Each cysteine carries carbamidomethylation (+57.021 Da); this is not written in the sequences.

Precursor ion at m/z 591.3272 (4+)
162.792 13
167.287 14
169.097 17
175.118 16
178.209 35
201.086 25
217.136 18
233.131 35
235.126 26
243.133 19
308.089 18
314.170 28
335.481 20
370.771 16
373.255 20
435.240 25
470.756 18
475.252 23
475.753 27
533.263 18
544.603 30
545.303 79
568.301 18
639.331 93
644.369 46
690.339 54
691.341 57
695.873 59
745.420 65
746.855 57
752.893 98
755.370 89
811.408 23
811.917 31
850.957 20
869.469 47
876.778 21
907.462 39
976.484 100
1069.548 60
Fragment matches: [(175.118, "y1"), (314.170, "internal-DVV"), (373.255, "y3"), (545.303, "y5"), (639.331, "b12(2+)"), (644.369, "y6"), (695.873, "b13(2+)"), (745.420, "y7"), (752.893, "b14(2+)"), (811.408, "y15-17(2+)"), (850.957, "b16-18(2+)")]
Assignment: RVALVGQHAETDLNITVGDVVR - 90%
Molecular formula: C101H172N32O33
Calculated mass: 2361.2765 Da
Matched intensity: 36%
Bonds covered: 8 of 21
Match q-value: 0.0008
From protein: ABC transporter, ATP-binding protein (MSMEG_4557, A0R0Z1)
Residues: 77-98
Taxon: Mycolicibacterium smegmatis
Order not fixed by the main ion series: R1-D12, G18-D19

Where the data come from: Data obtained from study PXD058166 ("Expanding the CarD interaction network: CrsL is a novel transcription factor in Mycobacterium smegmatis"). This one is from Mycolicibacterium smegmatis. Recorded for this sample: material: cells; genotype: CarD-FLAG; treatment: anhydrotetracycline induction; dose: 1 ng/mL anhydrotetracycline; time: stationary phase (24 h); medium: Middlebrook 7H9 with 0.2% glycerol and 0.05% Tween 80; extract: anti-FLAG immunoprecipitation eluate. The digest was prepared with trypsin. The instrument in this experiment was Orbitrap Fusion Lumos; ions were fragmented by HCD.